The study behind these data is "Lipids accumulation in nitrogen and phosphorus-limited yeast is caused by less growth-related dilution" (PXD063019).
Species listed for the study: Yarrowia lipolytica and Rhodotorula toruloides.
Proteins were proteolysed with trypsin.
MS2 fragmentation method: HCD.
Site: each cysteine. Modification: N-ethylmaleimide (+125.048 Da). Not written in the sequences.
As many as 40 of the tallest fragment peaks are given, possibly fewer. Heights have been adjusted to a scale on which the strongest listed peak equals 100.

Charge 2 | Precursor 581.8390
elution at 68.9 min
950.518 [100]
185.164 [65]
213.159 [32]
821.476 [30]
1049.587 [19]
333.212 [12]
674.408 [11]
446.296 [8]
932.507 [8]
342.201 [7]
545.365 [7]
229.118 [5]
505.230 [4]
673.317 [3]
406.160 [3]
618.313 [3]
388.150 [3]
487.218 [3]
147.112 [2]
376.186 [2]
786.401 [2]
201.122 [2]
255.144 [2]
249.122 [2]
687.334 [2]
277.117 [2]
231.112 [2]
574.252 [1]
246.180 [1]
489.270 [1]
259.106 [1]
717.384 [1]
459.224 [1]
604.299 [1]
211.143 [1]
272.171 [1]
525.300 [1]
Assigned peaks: y1 147.112; y2 246.180; y3 333.212; y4 446.296; y5 545.365; y6 674.408; y7 821.476; y8 950.518; y9 1049.587; y9(2+) 525.300; b2 213.159; b3 342.201; b4 489.270; b5 618.313; b6 717.384; y8-H2O 932.507; a2 185.164; internal IS 201.122; internal VE 229.118; internal EF-CO 249.122; internal EF-H2O 259.106; internal EF 277.117; internal VEF 376.186; internal EFE-H2O 388.150; internal EFE 406.160; internal VEFE 505.230
Best hit: IVEFEVISVK
Estimated probability: 0.99
Lower-ranked matches: none
Modified residues: none | Formula: C55H91N11O16 | Calculated mass: 1161.6645 Da | Precursor error: -0.9 ppm | Share of listed intensity explained: 94% | Bond coverage: 9 of 9 | Neutral mass: 1161.663 Da | Order taken from the database: none